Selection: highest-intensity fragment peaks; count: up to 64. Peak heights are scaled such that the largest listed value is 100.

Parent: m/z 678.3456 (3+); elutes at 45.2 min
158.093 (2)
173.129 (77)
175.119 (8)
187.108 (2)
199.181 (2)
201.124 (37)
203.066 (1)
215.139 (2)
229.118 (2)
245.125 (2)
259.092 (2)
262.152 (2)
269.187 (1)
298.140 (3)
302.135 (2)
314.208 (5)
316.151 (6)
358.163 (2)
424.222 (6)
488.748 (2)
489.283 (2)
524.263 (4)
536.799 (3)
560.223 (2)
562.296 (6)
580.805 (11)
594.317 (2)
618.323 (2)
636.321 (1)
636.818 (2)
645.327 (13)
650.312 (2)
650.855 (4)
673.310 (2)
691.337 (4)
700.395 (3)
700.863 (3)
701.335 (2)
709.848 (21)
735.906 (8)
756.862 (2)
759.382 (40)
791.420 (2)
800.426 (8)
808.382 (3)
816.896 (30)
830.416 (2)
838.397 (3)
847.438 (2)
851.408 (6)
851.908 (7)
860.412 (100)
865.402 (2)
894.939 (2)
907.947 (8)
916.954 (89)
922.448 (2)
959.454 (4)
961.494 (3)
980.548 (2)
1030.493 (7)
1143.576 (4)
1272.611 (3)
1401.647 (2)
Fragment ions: y1 175.12, y2 262.15, y5 562.30, y6 691.34, y7 847.44, y7++ 424.22, y8++ 488.75, y9++ 524.26, y10++ 580.81, y11++ 645.33, y12++ 709.85, y13++ 759.38, y14++ 816.90, y15++ 860.41, y16++ 916.95, b2 201.12, b3 314.21, y1-NH3 158.09, y2-NH3 245.13, y7-NH3 830.42, y8-NH3 959.45, y9-NH3 1030.49, y10-NH3 1143.58, y11-NH3 1272.61, y11-H2O++ 636.32, y11-NH3++ 636.82, y12-NH3++ 701.34, y14-NH3++ 808.38, y15-H2O++ 851.41, y16-H2O++ 907.95, a2 173.13, internal-SD 203.07, internal-VE 229.12, internal-EE 259.09, internal-LSD-H2O 298.14, internal-SDV 302.14, internal-LSD 316.15, internal-VEE 358.16, y15-H2O++ isotope 851.91
Sequences that fit:
* SLLSDVEELAERETQASR - 0.99
Mods: none
Elemental formula: C83H141N25O34
Explained intensity: 89%
Bonds covered: 14 of 17
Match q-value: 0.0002
Precursor neutral mass: 2032.015 Da
Residues whose order the peaks leave open: S1-L2, T14-A16

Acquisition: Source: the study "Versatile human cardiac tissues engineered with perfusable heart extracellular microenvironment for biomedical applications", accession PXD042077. The material is from Sus scrofa domesticus. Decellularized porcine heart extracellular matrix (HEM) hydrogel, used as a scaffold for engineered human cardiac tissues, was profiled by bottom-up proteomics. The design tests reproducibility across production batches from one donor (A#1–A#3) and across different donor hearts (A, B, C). Protease for the digest: trypsin. The measurements used Q Exactive HF as the mass spectrometer and HCD for fragmentation.